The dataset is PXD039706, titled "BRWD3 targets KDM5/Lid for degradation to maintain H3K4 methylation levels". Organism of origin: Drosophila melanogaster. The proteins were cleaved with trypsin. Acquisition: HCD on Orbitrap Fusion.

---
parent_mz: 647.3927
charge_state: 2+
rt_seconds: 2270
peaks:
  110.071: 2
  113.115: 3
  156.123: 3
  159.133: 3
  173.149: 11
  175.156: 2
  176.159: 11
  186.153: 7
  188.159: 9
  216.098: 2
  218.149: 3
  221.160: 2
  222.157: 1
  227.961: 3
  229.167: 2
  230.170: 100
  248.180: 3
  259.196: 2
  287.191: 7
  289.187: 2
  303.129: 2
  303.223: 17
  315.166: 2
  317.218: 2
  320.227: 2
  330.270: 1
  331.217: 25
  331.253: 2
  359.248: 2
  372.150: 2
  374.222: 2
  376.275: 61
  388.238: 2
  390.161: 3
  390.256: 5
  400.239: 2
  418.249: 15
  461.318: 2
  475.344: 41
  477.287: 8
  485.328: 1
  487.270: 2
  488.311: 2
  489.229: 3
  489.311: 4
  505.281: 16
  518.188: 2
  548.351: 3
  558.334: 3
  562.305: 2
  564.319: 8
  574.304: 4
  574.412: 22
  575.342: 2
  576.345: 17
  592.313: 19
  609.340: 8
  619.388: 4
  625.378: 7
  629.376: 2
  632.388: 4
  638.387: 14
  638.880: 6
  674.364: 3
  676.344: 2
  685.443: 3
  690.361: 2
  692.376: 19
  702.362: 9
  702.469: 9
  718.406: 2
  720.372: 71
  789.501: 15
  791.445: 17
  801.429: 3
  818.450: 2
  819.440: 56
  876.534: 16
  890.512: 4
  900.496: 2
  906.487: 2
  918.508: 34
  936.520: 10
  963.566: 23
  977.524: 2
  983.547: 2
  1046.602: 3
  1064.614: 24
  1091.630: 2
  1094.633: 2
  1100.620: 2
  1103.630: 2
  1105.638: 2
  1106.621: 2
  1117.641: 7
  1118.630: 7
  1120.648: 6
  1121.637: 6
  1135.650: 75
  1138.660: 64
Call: (+229.16)-TSSSQVVK(+229.16)
Certainty: 99%
Could also be: nothing close
Modifications: a TMT 6/10/11-plex tag on the N-terminus and a TMT 6/10/11-plex tag on K8
Formula: C50[13C]8H102N12[15N]2O18
Calculated mass: 1292.7706 Da
Bond coverage: 7 of 7
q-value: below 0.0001
From protein: Myosin 10A, isoform D (Myo10A, Q0KHU0)
Protein positions: 2018-2025
Observed mass: 1292.771 Da
Fragment matches:
376.275,y1
475.344,y2
574.412,y3
702.469,y4
789.501,y5
876.534,y6
963.566,y7
331.217,b1
418.249,b2
505.281,b3
592.313,b4
720.372,b5
819.440,b6
918.508,b7
359.248,y1-17
685.443,y4-17
400.239,b2-18
487.270,b3-18
574.304,b4-18
702.362,b5-18
801.429,b6-18
900.496,b7-18
303.223,a1
390.256,a2
477.287,a3
564.319,a4
692.376,a5
791.445,a6
890.512,a7
638.387,p-18^2+
638.880,p-17^2+
216.098,internal-SQ
303.129,internal-SSQ
315.166,internal-SQV
390.161,internal-SSSQ
230.170,cleaved tag